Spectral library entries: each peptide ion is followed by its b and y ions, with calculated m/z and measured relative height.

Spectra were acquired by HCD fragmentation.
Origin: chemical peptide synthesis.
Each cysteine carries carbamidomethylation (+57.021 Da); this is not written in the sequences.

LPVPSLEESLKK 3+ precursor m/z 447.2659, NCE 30
147.113	14	y1
211.144	12	b2
238.166	5	y4(2+)
275.208	5	y2
310.213	4	b3
467.266	4	y8(2+)
475.324	10	y4
494.297	8	b5
515.793	100	y9(2+)
565.327	11	y10(2+)
604.366	7	y5
613.853	7	y11(2+)
733.409	9	y6
846.493	7	y7
933.525	9	y8
1030.578	22	y9

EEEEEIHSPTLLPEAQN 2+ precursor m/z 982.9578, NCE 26
133.061	1	y1
259.092	1	b2
261.119	9	y2
332.156	7	y3
388.135	1	b3
461.199	1	y4
517.178	1	b4
558.252	89	y5
591.251	1	b10(2+)
646.220	1	b5
647.794	2	b11(2+)
671.336	14	y6
704.336	2	b12(2+)
752.862	1	b13(2+)
759.304	1	b6
784.420	1	y7
789.394	1	y14(2+)
817.383	2	b14(2+)
852.902	2	b15(2+)
885.468	1	y8
896.363	6	b7
916.931	3	b16(2+)
982.520	2	y9
983.395	17	b8
1069.552	1	y10
1080.448	1	b9
1181.496	4	b10
1206.611	3	y11
1294.580	20	b11
1319.695	1	y12
1407.664	100	b12
1448.738	1	y13
1504.717	1	b13
1577.781	1	y14
1633.759	8	b14
1704.796	10	b15
1706.823	1	y15
1832.855	1	b16

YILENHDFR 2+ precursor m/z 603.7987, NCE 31
175.119	6	y1
277.155	36	b2
287.640	2	y4(2+)
322.187	58	y2
344.662	6	y5(2+)
390.239	5	b3
409.183	5	y6(2+)
437.214	6	y3
465.725	45	y7(2+)
519.281	1	b4
522.267	13	y8(2+)
574.273	10	y4
688.316	31	y5
770.383	1	b6
817.359	42	y6
885.410	10	b7
930.443	100	y7
1032.479	1	b8
1043.527	6	y8

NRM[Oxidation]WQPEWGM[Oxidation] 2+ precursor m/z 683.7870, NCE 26
166.053	19	y1
223.075	36	y2
271.151	2	b2
409.154	26	y3
418.187	3	b3
479.714	2	b7(2+)
572.753	7	b8(2+)
601.264	5	b9(2+)
604.266	7	b4
635.249	84	y5
732.325	100	b5
763.308	3	y6
829.377	1	b6
958.420	34	b7
1144.499	30	b8
1201.521	10	b9

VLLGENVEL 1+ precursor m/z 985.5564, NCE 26
213.160	7	b2
261.145	5	y2
326.244	5	b3
360.213	3	y3
383.265	3	b4
474.256	6	y4
512.308	16	b5
603.298	3	y5
626.351	42	b6
660.320	8	y6
725.419	100	b7
773.404	29	y7
854.462	37	b8
886.488	3	y8

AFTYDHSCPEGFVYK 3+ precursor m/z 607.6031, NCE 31
147.113	51	y1
219.113	40	b2
310.176	97	y2
320.160	9	b3
409.245	16	y3
420.219	17	y7(2+)
556.313	3	y4
612.279	38	y10(2+)
613.334	22	y5
669.793	27	y11(2+)
751.324	24	y12(2+)
801.848	100	y13(2+)
839.430	58	y7
875.383	12	y14(2+)
999.460	21	y8
1086.492	30	y9
1223.551	3	y10
1338.578	5	y11

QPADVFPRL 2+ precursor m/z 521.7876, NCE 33
132.102	4	y1
226.119	1	b2
266.666	1	y4(2+)
288.203	6	y2
297.156	3	b3
316.200	1	y5(2+)
385.256	75	y3
456.240	98	b8(2+)
457.758	6	y8(2+)
532.324	100	y4
631.393	65	y5
746.420	33	y6
755.372	1	b7
817.457	63	y7
914.509	5	y8

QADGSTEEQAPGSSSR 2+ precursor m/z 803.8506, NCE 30
175.119	2	y1
200.103	11	b2
262.151	3	y2
315.130	4	b3
349.183	7	y3
436.215	4	y4
459.183	2	b5
493.237	6	y5
590.289	100	y6
661.326	38	y7
689.274	2	b7
789.385	23	y8
818.316	4	b8
918.428	26	y9
946.375	3	b9
1017.412	3	b10
1047.470	21	y10
1148.518	15	y11
1235.550	6	y12
1292.571	13	y13
1407.598	20	y14
1478.635	3	y15